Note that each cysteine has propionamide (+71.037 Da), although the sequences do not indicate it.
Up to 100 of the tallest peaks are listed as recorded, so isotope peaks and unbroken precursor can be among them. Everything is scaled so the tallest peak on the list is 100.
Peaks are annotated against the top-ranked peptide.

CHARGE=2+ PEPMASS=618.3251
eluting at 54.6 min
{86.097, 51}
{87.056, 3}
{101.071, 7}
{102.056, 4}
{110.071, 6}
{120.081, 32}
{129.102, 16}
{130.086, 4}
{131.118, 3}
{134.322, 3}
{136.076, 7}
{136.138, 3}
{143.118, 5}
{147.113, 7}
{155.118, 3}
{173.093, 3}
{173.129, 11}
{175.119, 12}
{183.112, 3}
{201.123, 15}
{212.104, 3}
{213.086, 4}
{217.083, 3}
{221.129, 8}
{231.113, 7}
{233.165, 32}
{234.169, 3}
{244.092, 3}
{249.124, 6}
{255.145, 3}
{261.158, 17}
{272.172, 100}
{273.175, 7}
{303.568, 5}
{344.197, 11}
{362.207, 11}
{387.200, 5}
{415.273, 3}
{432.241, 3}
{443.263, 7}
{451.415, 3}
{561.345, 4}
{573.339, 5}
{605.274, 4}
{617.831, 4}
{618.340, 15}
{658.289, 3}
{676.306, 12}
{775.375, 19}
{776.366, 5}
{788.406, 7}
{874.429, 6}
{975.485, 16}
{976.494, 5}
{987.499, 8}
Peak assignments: 175.119 is y1 +R; 272.172 is y2 +P; 387.200 is y3 +D; 605.274 is y4 +W(+31.99); 676.306 is y5 +A; 775.375 is y6 +V; 874.429 is y7 +V; 975.485 is y8 +T; 261.158 is b2 +LF; 362.207 is b3 +T; 255.145 is y2-NH3; 658.289 is y5-H2O; 344.197 is b3-H2O; 443.263 is b4-H2O; 233.165 is a2; 173.129 is int(TV-CO); 183.112 is int(TV-H2O); 201.123 is int(TV); 213.086 is int(DP); 221.129 is int(FT-CO); 231.113 is int(FT-H2O); 249.124 is int(FT); 86.097 is immonium L/I; 120.081 is immonium F; 234.169 is a2 M+1; 273.175 is y2 M+1; 976.494 is y8 M+1
Candidate: LFTVVAW(+31.99)DPR
P(correct): 0.90
Theoretical neutral mass: 1234.6346 Da | Precursor error: +0.8 ppm | Share of listed intensity explained: 74% | Backbone bonds with an ion: 8 of 9 | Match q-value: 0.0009 | From protein: Biphenyl hydrolase like (BPHL, F1MFG7) | Position in protein: 100-109 | Order not shown by the fragments: L1-F2

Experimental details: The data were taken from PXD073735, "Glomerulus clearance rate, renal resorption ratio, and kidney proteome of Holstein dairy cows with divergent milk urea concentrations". The sample analysed here came from Bos taurus. Sample conditions: strain: German Holstein; material: kidney cortex and medulla; medium: total mixed ration, 15% crude protein. The digestion used trypsin. Instrument used: Q Exactive HF.